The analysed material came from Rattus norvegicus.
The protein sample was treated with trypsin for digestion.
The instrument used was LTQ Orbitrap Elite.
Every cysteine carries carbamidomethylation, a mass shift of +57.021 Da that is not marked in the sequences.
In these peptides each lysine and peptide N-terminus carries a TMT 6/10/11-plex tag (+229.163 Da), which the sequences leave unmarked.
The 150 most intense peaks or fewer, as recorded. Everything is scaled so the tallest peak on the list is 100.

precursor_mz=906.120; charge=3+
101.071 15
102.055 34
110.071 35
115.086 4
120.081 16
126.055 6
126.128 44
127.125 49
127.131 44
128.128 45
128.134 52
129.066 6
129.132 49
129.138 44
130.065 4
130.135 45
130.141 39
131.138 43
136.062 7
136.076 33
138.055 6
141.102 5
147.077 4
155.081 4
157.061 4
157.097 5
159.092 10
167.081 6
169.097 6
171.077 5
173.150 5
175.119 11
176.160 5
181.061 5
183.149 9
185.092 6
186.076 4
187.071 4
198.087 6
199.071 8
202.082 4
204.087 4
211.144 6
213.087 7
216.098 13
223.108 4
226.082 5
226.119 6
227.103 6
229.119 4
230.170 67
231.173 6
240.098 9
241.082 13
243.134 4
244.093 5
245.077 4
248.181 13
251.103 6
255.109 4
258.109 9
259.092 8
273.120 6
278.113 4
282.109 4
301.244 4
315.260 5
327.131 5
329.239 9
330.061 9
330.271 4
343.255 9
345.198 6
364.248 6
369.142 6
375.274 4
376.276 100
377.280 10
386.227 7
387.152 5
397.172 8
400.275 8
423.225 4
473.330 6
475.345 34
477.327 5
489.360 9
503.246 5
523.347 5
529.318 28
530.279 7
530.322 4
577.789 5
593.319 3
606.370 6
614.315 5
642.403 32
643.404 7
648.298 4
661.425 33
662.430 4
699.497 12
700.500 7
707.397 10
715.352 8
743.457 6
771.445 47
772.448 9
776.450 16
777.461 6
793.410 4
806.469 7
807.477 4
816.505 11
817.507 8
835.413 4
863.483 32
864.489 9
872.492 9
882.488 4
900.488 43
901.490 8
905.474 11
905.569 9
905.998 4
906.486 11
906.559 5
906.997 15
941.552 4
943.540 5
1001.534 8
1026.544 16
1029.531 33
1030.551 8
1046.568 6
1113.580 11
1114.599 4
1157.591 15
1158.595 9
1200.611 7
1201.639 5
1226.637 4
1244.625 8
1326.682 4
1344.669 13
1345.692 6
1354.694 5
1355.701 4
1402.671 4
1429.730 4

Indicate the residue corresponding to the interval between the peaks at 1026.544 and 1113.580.
The spacing comes out at 87.036. That corresponds to serine (S), residue mass 87.032.

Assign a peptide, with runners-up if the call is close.
VAELEEEQSQGSSSYSDWVK
Confidence: 99%
Other contenders: none

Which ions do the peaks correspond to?
101.071: Q immonium; 102.055: E immonium; 126.128: reporter; 127.125: reporter; 127.131: reporter; 128.128: reporter; 128.134: reporter; 129.132: reporter; 129.138: reporter; 130.135: reporter; 130.141: reporter; 131.138: reporter; 136.076: Y immonium; 159.092: W immonium; 198.087: QS-H2O internal; 216.098: QS internal; 223.108: SY-CO internal; 230.170: tag ion; 231.173: tag ion 13C; 240.098: EQ-H2O internal; 241.082: EE-H2O internal; 243.134: EL internal; 251.103: SY internal; 255.109: SQG-H2O internal; 258.109: EQ internal; 259.092: EE internal; 273.120: SQG internal; 301.244: a1+; 329.239: b1+; 369.142: EEQ-H2O internal; 376.276: y1+; 377.280: y1+ 13C; 387.152: EEQ internal; 400.275: b2+; 475.345: y2+; 529.318: b3+; 530.322: b3+ 13C; 642.403: b4+; 643.404: b4+ 13C; 661.425: y3+; 662.430: y3+ 13C; 771.445: b5+; 772.448: b5+ 13C; 776.450: y4+; 777.461: y4+ 13C; 835.413: y13-H2O++; 863.483: y5+; 864.489: y5+ 13C; 872.492: a6+; 900.488: b6+; 901.490: b6+ 13C; 1001.534: a7+; 1026.544: y6+; 1029.531: b7+; 1113.580: y7+; 1157.591: b8+; 1158.595: b8+ 13C; 1200.611: y8+; 1244.625: b9+; 1344.669: y10+

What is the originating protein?
Microtubule-associated protein 1A (Map1a, P34926), residues 106 to 125; the same sequence is also encoded elsewhere (other genes: 2).

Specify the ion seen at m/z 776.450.
m/z: 776.450 | Ion: y4+ | Description: the last 4 residues (DWVK), charge 1+

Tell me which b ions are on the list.
b1, b2, b3, b4, b5, b6, b7, b8 and b9.

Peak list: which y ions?
y1, y2, y3, y4, y5, y6, y7, y8 and y10.